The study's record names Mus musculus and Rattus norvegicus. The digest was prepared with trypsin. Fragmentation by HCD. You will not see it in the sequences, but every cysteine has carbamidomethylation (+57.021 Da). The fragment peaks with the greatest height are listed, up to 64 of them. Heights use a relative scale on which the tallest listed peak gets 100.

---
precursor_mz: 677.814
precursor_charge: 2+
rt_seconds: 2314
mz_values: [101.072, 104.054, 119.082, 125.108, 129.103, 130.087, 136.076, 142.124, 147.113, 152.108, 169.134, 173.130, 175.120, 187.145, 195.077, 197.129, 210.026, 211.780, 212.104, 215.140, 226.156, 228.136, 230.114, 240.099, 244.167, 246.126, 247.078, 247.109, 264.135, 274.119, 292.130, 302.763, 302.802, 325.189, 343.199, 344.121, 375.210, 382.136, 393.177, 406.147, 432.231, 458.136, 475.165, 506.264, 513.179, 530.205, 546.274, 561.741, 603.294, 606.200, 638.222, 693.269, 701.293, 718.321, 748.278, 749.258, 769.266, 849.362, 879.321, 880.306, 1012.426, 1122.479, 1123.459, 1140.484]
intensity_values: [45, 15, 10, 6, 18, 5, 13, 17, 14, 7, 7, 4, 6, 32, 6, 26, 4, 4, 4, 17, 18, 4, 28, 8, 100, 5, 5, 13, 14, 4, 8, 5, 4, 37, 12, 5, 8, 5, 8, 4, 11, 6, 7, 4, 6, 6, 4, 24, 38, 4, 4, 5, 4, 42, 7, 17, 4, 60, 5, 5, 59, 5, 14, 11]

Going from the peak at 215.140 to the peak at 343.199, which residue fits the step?
The peaks are 128.059 apart, matching glutamine (Q) with residue mass 128.059.

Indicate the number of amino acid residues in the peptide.
The peptide is 12 residues long.

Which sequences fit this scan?
LTQYMDGNGMPK
Match probability: 99%

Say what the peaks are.
101.072 Imm-Q, 104.054 Imm-M, 129.103 y1-18, 130.087 y1-17, 136.076 Imm-Y, 147.113 y1, 187.145 a2, 197.129 b2-18, 212.104 TQ-18 internal, 215.140 b2, 226.156 y2-18, 230.114 TQ internal, 244.167 y2, 247.078 MD internal, 264.135 QY-28 internal, 292.130 QY internal, 325.189 b3-18, 343.199 b3, 344.121 DGNG internal, 375.210 y3, 393.177 TQY internal, 432.231 y4, 506.264 b4, 546.274 y5, 561.741 y10-18^2+, 603.294 y6, 701.293 y7-17, 718.321 y7, 849.362 y8, 1012.426 y9, 1122.479 y10-18, 1123.459 y10-17, 1140.484 y10

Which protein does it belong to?
Calcium/calmodulin-dependent protein kinase type II subunit delta (Camk2d, P15791, Rattus norvegicus), residues 468 to 479.